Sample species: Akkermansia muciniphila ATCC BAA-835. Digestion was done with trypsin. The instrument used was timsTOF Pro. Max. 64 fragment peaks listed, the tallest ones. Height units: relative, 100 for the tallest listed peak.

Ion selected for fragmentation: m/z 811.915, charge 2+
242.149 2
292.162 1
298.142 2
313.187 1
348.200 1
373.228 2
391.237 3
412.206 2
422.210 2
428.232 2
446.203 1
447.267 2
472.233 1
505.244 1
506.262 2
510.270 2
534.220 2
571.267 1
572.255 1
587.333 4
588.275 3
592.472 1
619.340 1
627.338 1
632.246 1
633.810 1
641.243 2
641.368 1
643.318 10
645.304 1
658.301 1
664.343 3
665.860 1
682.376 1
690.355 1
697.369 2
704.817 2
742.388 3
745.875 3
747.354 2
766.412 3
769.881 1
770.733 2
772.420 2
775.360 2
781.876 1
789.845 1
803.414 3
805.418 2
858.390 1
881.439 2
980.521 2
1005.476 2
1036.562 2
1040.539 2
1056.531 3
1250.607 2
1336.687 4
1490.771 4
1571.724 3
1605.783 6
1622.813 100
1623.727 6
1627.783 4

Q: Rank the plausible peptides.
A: YKVDLFDVPLHYN
Match probability: 99%
Other candidates: n/a

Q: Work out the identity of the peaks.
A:
643.318: y_5
742.388: y_6
292.162: b_2
391.237: b_3
506.262: b_4
619.340: b_5
766.412: b_6
881.439: b_7
980.521: b_8
664.343: b_11^2
1490.771: b_12
745.875: b_12^2
373.228: b_3-H2O
803.414: precursor-NH3^2
1622.813: precursor